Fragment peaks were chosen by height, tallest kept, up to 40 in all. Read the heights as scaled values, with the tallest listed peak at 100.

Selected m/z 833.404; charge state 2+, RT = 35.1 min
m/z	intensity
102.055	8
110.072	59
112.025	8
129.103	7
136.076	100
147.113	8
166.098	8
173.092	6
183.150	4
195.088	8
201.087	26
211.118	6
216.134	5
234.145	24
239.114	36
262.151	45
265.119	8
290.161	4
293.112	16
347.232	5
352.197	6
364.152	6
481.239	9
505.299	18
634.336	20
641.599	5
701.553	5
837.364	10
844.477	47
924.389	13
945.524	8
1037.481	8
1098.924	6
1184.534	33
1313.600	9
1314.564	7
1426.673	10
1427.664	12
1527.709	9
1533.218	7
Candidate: EAYENNTPIEGTISK (0.99)
Molecular formula: C71H112N18O28 | Theoretical neutral mass: 1664.7893 Da | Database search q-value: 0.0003 | Protein: Cytidylate kinase (cmk, S6A0W4) | Position in protein: 335-349 | Order not shown by the fragments: E1-A2, E4-N6, P8-I9, G11-T12
Fragment annotation: y1 +K 147.113 | y2 +S 234.145 | y3 +I 347.232 | y5 +GT 505.299 | y6 +E 634.336 | y8 +PI 844.477 | y9 +T 945.524 | b2 +EA 201.087 | b3 +Y 364.152 | y1-H2O 129.103 | y2-H2O 216.134 | a1 102.055 | a2 173.092 | internal YE-CO 265.119 | internal YE 293.112 | imm(Y) 136.076
Probably co-isolated: HTIEFLSSGTSQDSR/2 at m/z 832.90, with b2 239.114 | y2 262.151 | b3 352.197 | b4 481.239 | y10 1037.481 | y12 1313.600 | y13 1426.673

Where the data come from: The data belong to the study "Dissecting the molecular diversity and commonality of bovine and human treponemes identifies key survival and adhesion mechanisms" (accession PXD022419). Recorded for this sample: organism: Treponema pedis; material: cell pellet. The protease here was trypsin. The instrument used was Q Exactive.